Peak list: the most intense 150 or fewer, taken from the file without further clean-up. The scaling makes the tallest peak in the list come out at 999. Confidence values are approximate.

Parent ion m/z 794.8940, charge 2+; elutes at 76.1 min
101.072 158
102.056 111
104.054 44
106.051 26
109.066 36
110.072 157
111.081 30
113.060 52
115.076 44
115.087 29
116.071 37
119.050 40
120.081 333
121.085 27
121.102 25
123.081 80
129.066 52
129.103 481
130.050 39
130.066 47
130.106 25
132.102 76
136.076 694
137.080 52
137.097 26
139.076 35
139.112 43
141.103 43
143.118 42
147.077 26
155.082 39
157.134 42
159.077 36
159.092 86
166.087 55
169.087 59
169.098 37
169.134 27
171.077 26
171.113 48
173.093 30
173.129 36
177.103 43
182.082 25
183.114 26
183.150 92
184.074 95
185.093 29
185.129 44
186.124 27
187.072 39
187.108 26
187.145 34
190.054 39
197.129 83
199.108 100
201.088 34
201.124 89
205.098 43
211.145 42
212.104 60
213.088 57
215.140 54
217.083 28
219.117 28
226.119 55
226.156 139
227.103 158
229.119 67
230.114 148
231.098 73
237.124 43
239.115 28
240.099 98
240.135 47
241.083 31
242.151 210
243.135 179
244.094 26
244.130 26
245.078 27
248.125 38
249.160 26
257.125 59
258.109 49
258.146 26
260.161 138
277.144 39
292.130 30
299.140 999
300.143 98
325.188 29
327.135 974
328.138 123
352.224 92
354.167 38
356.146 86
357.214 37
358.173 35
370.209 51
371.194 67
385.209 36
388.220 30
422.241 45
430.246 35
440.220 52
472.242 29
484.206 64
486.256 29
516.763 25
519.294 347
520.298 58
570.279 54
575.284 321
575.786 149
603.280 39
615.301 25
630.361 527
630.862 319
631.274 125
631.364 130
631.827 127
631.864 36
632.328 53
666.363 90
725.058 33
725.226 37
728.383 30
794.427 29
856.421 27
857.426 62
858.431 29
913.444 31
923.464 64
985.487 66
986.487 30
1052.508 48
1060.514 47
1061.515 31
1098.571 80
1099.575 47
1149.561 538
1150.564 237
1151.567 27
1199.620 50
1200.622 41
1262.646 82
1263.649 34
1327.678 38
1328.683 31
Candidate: YYLPEEQFPKGFA - 99%
Chemical formula: C78H105N15O21 | Precursor mass error: +7.9 ppm | Cleavages seen: 8 of 12 | Protein match: Sodium/potassium-transporting ATPase subunit alpha-3 (Atp1a3, Q6PIC6) | Location: 548-560 | Stretches of unproven order: E6-Q7, K10-G11, F12-A13
Fragment matches:
299.140 a(2)
327.135 b(2)
136.076 Imm-Y
1149.561 y(10)
519.294 y(5)
120.081 Imm-F
575.284 y(10)(2+)
1150.564 y(10) 13C
101.072 Imm-Q
227.103 int. PE
575.786 y(10)(2+) 13C
230.114 int. EQ-28
226.156 int. PK
631.827 y(11)(2+)
631.274 int. PEEQF
328.138 b(2) 13C
102.056 Imm-E
199.108 int. PE-28
240.099 int. EQ-18
300.143 a(2) 13C
183.150 int. LP-28
666.363 y(6)
356.146 int. PEE
1262.646 y(11)
484.206 int. PEEQ
923.464 y(8)
520.298 y(5) 13C
632.328 y(11)(2+) 13C
440.220 b(3)
137.080 Imm-Y 13C
258.109 int. EQ
1052.508 y(9)
422.241 y(4)
205.098 int. GF
177.103 int. GF-28
237.124 y(2)
211.145 int. LP
430.246 int. FPKG
1263.649 y(11) 13C
186.124 int. KG
121.085 Imm-F 13C
1151.567 y(10) 13C2

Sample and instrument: The material is from Mus musculus. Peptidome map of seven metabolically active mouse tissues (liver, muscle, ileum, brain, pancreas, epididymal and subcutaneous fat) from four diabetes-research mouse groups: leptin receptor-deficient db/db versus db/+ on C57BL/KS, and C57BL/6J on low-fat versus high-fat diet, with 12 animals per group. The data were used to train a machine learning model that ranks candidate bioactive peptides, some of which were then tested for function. Conditions of this sample: material: brain; strain: C57BL/KS; genotype: Lepr db/+; health: lean control; time: age 15 weeks. The peptides were analyzed without enzymatic digestion. MS2 fragmentation method: HCD.